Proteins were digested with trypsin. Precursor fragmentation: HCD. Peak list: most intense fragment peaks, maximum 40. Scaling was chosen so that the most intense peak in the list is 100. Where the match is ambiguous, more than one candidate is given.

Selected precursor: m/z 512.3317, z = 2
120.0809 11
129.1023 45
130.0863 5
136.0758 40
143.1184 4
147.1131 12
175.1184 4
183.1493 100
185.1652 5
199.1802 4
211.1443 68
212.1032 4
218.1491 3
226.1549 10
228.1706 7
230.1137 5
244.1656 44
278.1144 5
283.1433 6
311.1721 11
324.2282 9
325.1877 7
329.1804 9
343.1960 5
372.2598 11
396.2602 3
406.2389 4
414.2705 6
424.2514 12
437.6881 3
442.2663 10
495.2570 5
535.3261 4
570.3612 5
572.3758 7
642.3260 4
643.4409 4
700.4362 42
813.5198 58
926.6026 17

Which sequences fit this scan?
PLLGATVKPK
Estimated probability: 99%

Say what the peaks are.
147.1131 = y1 | 244.1656 = y2 | 372.2598 = y3 | 572.3758 = y5 | 700.4362 = y7 | 813.5198 = y8 | 926.6026 = y9 | 211.1443 = b2 | 324.2282 = b3 | 129.1023 = y1-18 | 130.0863 = y1-17 | 226.1549 = y2-18 | 535.3261 = b6-18 | 183.1493 = a2 | 212.1032 = internal GAT-18 | 228.1706 = internal VK | 230.1137 = internal GAT | 329.1804 = internal GATV | 343.1960 = internal LGAT